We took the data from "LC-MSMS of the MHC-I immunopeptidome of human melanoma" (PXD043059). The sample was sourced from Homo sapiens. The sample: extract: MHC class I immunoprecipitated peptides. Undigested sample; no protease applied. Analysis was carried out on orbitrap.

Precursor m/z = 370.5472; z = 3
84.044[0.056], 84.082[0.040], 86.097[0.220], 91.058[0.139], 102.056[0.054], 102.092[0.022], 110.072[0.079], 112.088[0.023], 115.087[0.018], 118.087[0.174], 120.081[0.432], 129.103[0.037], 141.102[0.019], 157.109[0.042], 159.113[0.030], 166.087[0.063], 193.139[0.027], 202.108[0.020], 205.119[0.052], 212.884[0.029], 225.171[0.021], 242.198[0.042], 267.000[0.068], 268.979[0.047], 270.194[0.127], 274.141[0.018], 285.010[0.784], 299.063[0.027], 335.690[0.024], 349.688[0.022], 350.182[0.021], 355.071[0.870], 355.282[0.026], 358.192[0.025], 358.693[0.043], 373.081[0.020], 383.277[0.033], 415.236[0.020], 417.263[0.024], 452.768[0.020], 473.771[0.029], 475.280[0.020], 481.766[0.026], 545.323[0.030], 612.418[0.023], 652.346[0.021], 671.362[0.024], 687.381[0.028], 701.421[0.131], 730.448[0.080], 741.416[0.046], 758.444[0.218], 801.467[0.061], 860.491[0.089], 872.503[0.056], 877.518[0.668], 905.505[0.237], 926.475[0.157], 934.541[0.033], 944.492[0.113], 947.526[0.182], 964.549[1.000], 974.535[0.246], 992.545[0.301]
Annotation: 84.04 -> imm. Q-NH3, 86.10 -> imm. L/I, 112.09 -> imm. R-NH3, 118.09 -> y1+, 120.08 -> imm. F, 205.12 -> y2+, 242.20 -> a2+, 270.19 -> b2+, 417.26 -> b3+, 545.32 -> b4+, 701.42 -> b5+, 730.45 -> a6+, 741.42 -> b6-NH3+, 758.44 -> b6+, 877.52 -> a7+, 905.51 -> b7+, 964.55 -> a8+, 974.54 -> b8-H2O+, 992.55 -> b8+
Leading candidate: RLFQRGFSV 99%
Modified residues: none; Elemental formula: C51H80N16O12; Error: +5.0 ppm; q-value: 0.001; Species: Homo sapiens; Measured neutral mass: 1108.620 Da; Order not fixed by the main ion series: R1-L2